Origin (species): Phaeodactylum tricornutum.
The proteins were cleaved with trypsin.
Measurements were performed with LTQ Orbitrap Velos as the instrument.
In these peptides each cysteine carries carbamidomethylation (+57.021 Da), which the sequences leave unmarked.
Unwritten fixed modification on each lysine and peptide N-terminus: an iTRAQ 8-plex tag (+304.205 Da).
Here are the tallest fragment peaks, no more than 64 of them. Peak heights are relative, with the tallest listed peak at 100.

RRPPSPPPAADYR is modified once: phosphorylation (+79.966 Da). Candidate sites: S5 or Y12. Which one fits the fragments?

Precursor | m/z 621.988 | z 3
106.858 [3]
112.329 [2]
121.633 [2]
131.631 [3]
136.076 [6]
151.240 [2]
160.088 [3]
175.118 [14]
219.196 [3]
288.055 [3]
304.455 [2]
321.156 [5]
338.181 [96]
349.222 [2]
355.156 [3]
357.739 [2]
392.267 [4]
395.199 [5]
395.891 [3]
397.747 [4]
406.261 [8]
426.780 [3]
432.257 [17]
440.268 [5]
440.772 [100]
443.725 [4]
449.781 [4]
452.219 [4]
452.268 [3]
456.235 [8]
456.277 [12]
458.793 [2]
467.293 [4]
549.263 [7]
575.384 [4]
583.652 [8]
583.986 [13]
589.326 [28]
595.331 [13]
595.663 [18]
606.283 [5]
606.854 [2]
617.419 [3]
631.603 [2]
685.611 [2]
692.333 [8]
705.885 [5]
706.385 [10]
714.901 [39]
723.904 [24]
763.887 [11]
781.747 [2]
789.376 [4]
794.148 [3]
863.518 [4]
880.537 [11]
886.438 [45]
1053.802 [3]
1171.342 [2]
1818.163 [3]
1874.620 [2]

The answer is S5, corresponding to RRPPS[Phospho]PPPAADYR. When tested against y2 at 338.181, b11^2 at 763.887 and y8 at 886.438, the placement at S5 holds and the placement at Y12 does not.

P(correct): 99%
Peaks accounted for: 440.772 [b5-H3PO4^2], 338.181 [y2], 886.438 [y8], 714.901 [b11-H3PO4^2], 589.326 [parent-H3PO4^3], 175.118 [y1], 880.537 [b5-H3PO4], 763.887 [b11^2], 706.385 [b10^2], 406.261 [b4^2], 692.333 [y6], 549.263 [internal-PPPAAD], 136.076 [Y immonium], 321.156 [y2-NH3], 395.199 [y7^2], 397.747 [b4-NH3^2], 789.376 [y7], 443.725 [y8^2], 617.419 [b2], 349.222 [b3-NH3^2], 357.739 [b3^2]